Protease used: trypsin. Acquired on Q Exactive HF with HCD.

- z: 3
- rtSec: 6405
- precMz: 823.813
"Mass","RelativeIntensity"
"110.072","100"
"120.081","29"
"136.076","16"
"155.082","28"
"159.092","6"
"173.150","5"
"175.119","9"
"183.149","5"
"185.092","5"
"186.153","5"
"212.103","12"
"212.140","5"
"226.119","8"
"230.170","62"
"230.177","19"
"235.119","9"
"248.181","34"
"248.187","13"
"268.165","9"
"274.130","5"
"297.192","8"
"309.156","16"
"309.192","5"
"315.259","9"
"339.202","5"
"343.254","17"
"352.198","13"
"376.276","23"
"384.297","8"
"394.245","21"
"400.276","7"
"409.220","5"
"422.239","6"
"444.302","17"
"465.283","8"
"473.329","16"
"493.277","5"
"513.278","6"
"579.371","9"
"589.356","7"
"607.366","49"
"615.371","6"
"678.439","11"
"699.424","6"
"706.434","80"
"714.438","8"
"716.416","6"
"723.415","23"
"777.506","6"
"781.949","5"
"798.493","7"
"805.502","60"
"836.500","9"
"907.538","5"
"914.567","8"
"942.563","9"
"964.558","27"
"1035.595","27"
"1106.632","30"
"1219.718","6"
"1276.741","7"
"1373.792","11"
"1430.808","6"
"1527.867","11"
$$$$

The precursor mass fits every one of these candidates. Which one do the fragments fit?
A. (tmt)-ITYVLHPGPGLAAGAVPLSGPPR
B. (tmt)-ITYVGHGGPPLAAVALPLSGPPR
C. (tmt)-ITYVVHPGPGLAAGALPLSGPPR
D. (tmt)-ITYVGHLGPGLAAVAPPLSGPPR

Candidate C, (tmt)-ITYVVHPGPGLAAGALPLSGPPR.

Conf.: confident, 99%
What each peak is: 110.072 (immonium H), 706.434 (b4), 230.170 (cleaved tag), 805.502 (b5), 607.366 (b3), 1106.632 (y12), 155.082 (internal PG), 964.558 (y10), 1035.595 (y11), 723.415 (y7), 444.302 (b2), 343.254 (b1), 136.076 (immonium Y), 309.156 (internal PGPG), 352.198 (y3-17), 212.103 (internal GPG), 678.439 (a4), 1527.867 (y17), 1373.792 (y15), 175.119 (y1), 315.259 (a1), 268.165 (internal PGL), 942.563 (b6), 836.500 (y8), 579.371 (a3), 235.119 (internal HP), 914.567 (a6), 1276.741 (y14), 589.356 (b3-18), 1430.808 (y16), 777.506 (a5), 513.278 (y5), 422.239 (internal PGPGL), 1219.718 (y13), 339.202 (internal PGLA), 493.277 (internal PGPGLA), 781.949 (b14^2), 907.538 (y9), 409.220 (y4-17)